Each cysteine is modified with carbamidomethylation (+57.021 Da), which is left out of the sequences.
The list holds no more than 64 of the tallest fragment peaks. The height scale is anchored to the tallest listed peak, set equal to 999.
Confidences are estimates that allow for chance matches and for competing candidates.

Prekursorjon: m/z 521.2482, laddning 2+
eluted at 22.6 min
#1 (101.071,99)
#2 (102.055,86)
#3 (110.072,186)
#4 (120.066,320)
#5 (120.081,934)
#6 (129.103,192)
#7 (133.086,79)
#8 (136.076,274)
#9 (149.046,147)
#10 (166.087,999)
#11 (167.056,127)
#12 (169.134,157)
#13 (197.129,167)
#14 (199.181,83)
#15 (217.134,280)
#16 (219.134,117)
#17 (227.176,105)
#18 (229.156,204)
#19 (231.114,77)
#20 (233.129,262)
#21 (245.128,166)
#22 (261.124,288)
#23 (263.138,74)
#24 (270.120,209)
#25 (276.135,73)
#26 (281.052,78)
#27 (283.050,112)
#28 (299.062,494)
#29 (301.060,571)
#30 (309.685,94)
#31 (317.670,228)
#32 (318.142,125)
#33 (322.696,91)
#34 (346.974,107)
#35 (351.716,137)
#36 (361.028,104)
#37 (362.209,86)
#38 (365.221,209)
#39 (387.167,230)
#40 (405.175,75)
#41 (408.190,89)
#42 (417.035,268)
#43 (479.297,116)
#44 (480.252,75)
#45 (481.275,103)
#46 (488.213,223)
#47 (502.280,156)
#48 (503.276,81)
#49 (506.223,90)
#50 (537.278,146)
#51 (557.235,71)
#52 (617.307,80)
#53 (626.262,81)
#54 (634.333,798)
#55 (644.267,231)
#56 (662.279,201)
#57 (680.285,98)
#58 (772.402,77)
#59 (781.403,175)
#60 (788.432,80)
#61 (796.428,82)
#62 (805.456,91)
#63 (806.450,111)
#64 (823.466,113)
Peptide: EFQTSSPVF (almost certain)
Modifications: none; Monoisotopic mass: 1040.4815 Da; Bond coverage: 4 of 8; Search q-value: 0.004; Organism: Homo sapiens; Order not shown by the fragments: E1-Q3, P7-V8
What each peak is: 166.087: y1; 362.209: y3; 405.175: b3; 506.223: b4; 680.285: b6; 387.167: b3-H2O; 488.213: b4-H2O; 662.279: b6-H2O; 102.055: a1; 101.071: Imm-Q; 120.081: Imm-F

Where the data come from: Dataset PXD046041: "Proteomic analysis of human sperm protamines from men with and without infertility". The biological source of the sample is Homo sapiens. Experimental condition: material: sperm; extract: acid-extracted protamines, gel bands of protamine 1 and 2. Proteolytic enzyme: chymotrypsin. Acquisition instrument: Orbitrap Fusion Lumos.